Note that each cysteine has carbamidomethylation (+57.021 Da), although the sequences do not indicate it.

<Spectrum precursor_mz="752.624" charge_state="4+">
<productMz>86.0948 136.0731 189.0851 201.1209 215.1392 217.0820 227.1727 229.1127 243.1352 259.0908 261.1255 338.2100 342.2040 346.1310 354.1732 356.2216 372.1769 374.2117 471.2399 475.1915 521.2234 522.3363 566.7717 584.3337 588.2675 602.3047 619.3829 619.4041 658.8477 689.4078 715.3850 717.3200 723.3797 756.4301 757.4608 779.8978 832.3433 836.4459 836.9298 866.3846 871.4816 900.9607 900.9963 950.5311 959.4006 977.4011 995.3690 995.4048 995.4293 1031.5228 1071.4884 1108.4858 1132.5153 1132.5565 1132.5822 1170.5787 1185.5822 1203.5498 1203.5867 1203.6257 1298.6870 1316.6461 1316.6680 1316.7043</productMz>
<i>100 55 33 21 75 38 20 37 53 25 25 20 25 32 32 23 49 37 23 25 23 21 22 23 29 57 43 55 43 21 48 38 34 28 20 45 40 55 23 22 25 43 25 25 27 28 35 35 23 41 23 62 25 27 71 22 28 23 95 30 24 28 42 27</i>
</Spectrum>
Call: SEEELEDYIVEIEILATCDHPYIVK [almost certain]
PTMs: only the fixed ones
Theoretical neutral mass: 3006.4420 Da
Share of listed intensity explained: 58%
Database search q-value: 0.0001
Protein: Serine/threonine-protein kinase 10 (STK10, O94804)
Identified fragments: imm(L/I) 86.0948 | imm(Y) 136.0731 | a2 189.0851 | internal EL-CO 215.1392 | b2 217.0820 | internal EL 243.1352 | internal PY 261.1255 | internal IEI-H2O 338.2100 | internal IVE 342.2040 | b3 346.1310 | internal IEI 356.2216 | internal EEL 372.1769 | internal PYI 374.2117 | internal LEDY 521.2234 | y4 522.3363 | y9 2+ 566.7717 | y10 2+ 602.3047 | y5 619.3829 | y11 2+ 658.8477 | y12 2+ 715.3850 | y6 756.4301 | y13 2+ 779.8978 | y14 2+ 836.4459 | y7 871.4816 | y15 2+ 900.9607 | b8 995.3690 | b9 1108.4858 | y9 1132.5565 | y10-H2O 1185.5822 | y10 1203.5867 | y11 1316.6680

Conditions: The sample was taken from Homo sapiens. The digesting enzyme was trypsin. The experiment used TripleTOF 5600 as its mass spectrometer.